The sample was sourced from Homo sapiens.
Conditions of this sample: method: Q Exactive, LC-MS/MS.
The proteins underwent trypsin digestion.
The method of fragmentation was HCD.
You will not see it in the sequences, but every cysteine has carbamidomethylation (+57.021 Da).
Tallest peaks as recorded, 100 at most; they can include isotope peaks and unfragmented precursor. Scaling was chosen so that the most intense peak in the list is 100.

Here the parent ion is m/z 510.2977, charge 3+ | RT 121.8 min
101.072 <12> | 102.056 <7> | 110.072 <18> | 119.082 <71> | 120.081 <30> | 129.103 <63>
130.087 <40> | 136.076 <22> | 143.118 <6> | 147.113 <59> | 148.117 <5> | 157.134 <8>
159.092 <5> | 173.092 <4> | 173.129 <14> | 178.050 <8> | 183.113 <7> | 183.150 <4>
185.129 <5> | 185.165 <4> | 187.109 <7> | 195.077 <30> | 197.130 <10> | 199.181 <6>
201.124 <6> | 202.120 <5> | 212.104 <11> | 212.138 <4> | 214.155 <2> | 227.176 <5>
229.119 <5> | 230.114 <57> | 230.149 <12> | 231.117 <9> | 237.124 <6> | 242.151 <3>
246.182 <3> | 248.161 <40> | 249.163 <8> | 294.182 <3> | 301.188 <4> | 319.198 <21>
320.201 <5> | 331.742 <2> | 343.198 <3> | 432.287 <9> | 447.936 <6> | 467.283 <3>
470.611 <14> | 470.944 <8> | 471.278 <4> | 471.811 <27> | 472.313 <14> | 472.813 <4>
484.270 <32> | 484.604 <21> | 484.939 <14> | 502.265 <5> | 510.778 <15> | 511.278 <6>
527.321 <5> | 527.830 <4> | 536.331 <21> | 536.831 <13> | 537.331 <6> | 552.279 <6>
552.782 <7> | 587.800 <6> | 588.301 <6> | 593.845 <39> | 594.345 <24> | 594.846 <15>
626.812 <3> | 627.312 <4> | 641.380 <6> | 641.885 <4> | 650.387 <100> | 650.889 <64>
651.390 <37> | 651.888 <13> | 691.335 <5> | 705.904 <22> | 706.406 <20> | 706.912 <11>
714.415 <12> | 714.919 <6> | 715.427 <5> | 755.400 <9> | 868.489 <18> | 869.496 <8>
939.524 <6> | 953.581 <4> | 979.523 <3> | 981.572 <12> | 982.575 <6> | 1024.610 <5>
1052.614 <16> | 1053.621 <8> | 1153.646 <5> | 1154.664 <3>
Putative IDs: {"TQLDEARGLLLATK": "99%"}
Molecular formula: C66H117N19O22
Theoretical neutral mass: 1527.8621 Da
Mass error: +6.0 ppm
Matched intensity: 63%
Bond coverage: 9 of 13
Neutral mass: 1527.871 Da
Order not shown by the fragments: A6-L10
Peak assignments: {"101.07": "immonium Q", "102.06": "immonium E", "129.10": "y1-H2O", "130.09": "y1-NH3", "147.11": "y1", "148.12": "y1+i", "157.13": "LA-CO internal", "173.09": "AT internal", "185.13": "LA internal", "199.18": "LL-CO internal", "201.12": "LD-CO internal", "202.12": "a2", "212.10": "b2-H2O", "214.16": "QL-CO internal", "227.18": "LL internal", "229.12": "LD internal", "230.11": "b2", "230.15": "y2-H2O", "231.12": "b2+i", "242.15": "QL internal", "248.16": "y2", "249.16": "y2+i", "301.19": "y3-H2O", "319.20": "y3", "320.20": "y3+i", "343.20": "b3", "432.29": "y4", "471.81": "y9(2+)", "472.31": "y9(2+)+i", "472.81": "y9(2+)+2i", "527.32": "y10-H2O(2+)", "536.33": "y10(2+)", "536.83": "y10(2+)+i", "537.33": "y10(2+)+2i", "593.85": "y11(2+)", "594.35": "y11(2+)+i", "594.85": "y11(2+)+2i", "641.38": "y12-H2O(2+)", "641.89": "y12-H2O(2+)+i", "650.39": "y12(2+)", "650.89": "y12(2+)+i", "651.39": "y12(2+)+2i", "651.89": "y12(2+)+3i", "705.90": "y13-NH3(2+)", "706.41": "y13-NH3(2+)+i", "706.91": "y13-NH3(2+)+2i", "714.42": "y13(2+)", "714.92": "y13(2+)+i"}